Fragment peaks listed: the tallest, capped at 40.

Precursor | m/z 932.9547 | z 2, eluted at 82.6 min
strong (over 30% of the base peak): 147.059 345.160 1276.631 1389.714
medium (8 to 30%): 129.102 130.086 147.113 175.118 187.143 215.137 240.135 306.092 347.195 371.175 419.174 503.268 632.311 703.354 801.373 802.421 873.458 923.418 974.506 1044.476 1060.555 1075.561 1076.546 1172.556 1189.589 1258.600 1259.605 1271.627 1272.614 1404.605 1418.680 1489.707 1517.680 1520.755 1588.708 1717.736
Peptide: AVC[+71.0371]MLSNTTAVAEAWAR (99%)
Formula: C79H129N23O25S2
Calculated monoisotopic mass: 1863.8971 Da
Matched intensity: 55%
Bond coverage: 12 of 16
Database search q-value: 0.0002
From protein: Tubulin alpha-1C chain (TUBA1C, Q9BQE3)
Measured neutral mass: 1863.895 Da
Stretches of unproven order: A1-C3, A14-A16
Peak labels:
| m/z | ion |
|---|---|
| 175.118 | y1 |
| 306.092 | internal C[+71.0371]M |
| 345.160 | b3 |
| 503.268 | y4 |
| 632.311 | y5 |
| 703.354 | y6 |
| 802.421 | y7 |
| 873.458 | y8 |
| 974.506 | y9 |
| 1075.561 | y10 |
| 1172.556 | y11-NH3 |
| 1189.589 | y11 |
| 1259.605 | y12-NH3 |
| 1276.631 | y12 |
| 1389.714 | y13 |
| 1520.755 | y14 |

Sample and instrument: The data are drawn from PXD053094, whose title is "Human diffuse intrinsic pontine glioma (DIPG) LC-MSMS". organism=Homo sapiens. The sample: material: anti-Flag immunoprecipitate from whole-cell lysate; extract: Flag affinity pull-down, SDS-PAGE gel bands. Protease for the digest: trypsin. Fragmentation was carried out by HCD, with Q Exactive HF as the instrument.